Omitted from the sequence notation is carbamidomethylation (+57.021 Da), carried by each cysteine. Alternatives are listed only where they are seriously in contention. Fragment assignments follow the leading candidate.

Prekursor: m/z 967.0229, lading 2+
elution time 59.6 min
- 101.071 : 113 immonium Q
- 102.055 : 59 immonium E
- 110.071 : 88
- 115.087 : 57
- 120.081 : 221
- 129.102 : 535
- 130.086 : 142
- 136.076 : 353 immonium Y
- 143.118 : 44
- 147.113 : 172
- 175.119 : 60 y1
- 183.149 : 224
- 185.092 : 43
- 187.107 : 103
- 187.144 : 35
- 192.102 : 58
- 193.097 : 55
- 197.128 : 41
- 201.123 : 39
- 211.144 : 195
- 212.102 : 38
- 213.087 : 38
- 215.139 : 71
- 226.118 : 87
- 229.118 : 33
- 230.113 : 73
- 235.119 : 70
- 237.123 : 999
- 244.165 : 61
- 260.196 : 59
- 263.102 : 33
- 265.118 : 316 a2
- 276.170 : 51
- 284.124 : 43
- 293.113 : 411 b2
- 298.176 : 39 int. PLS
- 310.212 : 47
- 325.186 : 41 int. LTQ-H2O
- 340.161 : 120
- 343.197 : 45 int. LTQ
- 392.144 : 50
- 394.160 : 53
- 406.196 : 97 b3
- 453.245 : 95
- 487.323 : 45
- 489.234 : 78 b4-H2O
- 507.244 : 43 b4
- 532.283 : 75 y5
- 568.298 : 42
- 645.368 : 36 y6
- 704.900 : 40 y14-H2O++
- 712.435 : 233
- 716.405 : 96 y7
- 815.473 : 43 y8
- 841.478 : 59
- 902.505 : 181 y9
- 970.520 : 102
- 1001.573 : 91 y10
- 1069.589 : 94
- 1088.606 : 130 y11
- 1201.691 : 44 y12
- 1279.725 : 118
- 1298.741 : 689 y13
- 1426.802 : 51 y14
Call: YELTQPLSVSVALGQTAR
How sure: 99%
Formula: C85H141N23O28; Monoisotopic mass: 1932.0316 Da; Precursor mass error: -0.2 ppm; Matched intensity: 40%; Backbone bonds with an ion: 13 of 17; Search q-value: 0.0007; Neutral mass: 1932.031 Da; Specificity: one end was not made by the enzyme

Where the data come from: Species listed for the study: Homo sapiens and Mycobacterium tuberculosis H37Rv. The protease here was trypsin. Mass spectrometer: Q Exactive HF-X.